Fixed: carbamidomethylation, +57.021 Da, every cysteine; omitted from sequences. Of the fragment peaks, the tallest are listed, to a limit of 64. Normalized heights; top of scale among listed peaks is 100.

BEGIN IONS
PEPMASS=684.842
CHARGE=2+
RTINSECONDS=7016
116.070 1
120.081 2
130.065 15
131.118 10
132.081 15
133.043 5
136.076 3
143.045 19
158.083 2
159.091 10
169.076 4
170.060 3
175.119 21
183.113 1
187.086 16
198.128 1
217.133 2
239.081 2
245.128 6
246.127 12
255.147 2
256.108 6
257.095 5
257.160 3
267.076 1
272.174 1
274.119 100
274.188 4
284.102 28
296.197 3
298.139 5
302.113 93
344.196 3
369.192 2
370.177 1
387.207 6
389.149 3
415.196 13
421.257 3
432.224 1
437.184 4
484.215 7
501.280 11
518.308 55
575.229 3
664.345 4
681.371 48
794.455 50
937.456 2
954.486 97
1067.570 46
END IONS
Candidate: DWLCLYPFVR
Confidence: 0.99
Modifications: only the fixed ones | Theoretical neutral mass: 1367.6696 Da | Matched intensity: 82% | Cleavages seen: 8 of 9 | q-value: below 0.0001 | Residues whose order the peaks leave open: D1-W2
What each peak is: [(274.119, "a2"), (954.486, "y7"), (302.113, "b2"), (518.308, "y4"), (794.455, "y6"), (681.371, "y5"), (1067.570, "y8"), (284.102, "b2-H2O"), (175.119, "y1"), (415.196, "b3"), (501.280, "y4-NH3"), (159.091, "imm. W"), (245.128, "PF internal"), (387.207, "LCL internal"), (133.043, "imm. C(cam)"), (437.184, "CLY internal"), (664.345, "y5-NH3"), (274.188, "y2"), (257.160, "y2-NH3"), (575.229, "b4"), (136.076, "imm. Y"), (421.257, "y3"), (344.196, "PFV internal"), (937.456, "y7-NH3"), (120.081, "imm. F"), (217.133, "PF-CO internal")]

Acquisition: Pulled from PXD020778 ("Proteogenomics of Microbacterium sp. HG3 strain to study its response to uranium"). Taxon: Microbacterium sp. Conditions of this sample: strain: HG3. The peptides result from digestion with trypsin. Which instrument? Q Exactive HF.